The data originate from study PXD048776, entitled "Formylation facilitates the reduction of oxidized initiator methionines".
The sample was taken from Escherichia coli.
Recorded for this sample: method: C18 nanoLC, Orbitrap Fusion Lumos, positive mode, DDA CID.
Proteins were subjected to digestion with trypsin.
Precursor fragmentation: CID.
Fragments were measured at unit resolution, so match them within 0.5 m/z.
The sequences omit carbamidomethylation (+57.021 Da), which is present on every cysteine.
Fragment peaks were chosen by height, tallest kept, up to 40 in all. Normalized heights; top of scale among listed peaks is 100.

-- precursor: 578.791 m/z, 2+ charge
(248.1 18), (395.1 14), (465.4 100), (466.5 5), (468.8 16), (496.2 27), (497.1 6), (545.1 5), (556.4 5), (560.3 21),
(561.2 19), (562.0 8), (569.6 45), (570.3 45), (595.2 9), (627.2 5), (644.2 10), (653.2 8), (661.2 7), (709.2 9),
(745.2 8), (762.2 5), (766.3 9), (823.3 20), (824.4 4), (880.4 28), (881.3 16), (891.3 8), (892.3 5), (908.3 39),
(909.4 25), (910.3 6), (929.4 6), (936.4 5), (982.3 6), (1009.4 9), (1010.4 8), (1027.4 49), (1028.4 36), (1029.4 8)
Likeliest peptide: GYLNNVTGYR
Chance of being right: 0.99
Chemical formula: C51H77N15O16; Share of listed intensity explained: 29%; Backbone bonds with an ion: 7 of 9; Order taken from the database: G1-Y2, G8-Y9
Explained peaks: 395.1: y3; 468.8: y8 2+; 496.2: y4; 497.1: y4 isotope; 545.1: b5-NH3; 569.6: precursor-H2O 2+; 595.2: y5; 644.2: b6-NH3; 661.2: b6; 709.2: y6; 745.2: b7-NH3; 762.2: b7; 823.3: y7; 824.4: y7 isotope; 936.4: y8; 982.3: b9